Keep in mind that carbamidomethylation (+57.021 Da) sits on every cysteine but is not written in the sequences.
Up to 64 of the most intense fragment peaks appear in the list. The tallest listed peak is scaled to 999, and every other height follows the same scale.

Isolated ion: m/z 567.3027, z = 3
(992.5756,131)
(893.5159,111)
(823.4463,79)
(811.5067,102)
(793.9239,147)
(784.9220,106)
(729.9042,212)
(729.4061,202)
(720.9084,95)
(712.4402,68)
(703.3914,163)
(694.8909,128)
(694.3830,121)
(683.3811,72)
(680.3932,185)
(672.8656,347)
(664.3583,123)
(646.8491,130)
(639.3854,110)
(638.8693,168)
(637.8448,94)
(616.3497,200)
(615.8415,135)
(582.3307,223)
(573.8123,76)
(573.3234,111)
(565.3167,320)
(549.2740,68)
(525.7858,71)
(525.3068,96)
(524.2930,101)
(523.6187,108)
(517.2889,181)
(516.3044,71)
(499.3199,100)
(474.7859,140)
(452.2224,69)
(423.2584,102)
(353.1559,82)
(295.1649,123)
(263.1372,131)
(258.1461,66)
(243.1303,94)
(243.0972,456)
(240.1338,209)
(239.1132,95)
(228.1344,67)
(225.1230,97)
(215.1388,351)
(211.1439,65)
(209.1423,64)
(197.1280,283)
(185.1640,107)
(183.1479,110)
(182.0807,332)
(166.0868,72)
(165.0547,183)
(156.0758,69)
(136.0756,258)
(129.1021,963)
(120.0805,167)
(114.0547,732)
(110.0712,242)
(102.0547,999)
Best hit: [+42.0106]-AELNTHVNVKEKIY, probability 99%
Calculated mass: 1698.8941 Da; Error: -4.6 ppm; Explained intensity: 48%; Bonds covered: 11 of 13; Protein: SPATS2-like protein (SPATS2L, Q9NUQ6); Position in protein: 2-15; Order taken from the database: N8-V9, K10-E11
Peaks accounted for:
- y1 +Y, 182.0807
- y2 +I, 295.1649
- y3 +K, 423.2584
- y5 +KE, 680.3932
- y7 +NV, 893.5159
- y8 +V, 992.5756
- y9 2+ +H, 565.3167
- y10 2+ +T, 615.8415
- y11 2+ +N, 672.8656
- y12 2+ +L, 729.4061
- y13 2+ +E, 793.9239
- b1 +[+42.0106]-A, 114.0547
- b2 +E, 243.0972
- y11-NH3 2+, 664.3583
- y13-H2O 2+, 784.9220
- internal NTH, 353.1559
- internal NTHV, 452.2224
- internal KEKI, 499.3199
- imm(E), 102.0547
- imm(H), 110.0712
- imm(Y), 136.0756
- y12 2+ isotope, 729.9042

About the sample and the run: The sample was sourced from Homo sapiens. Fragmentation was done with HCD.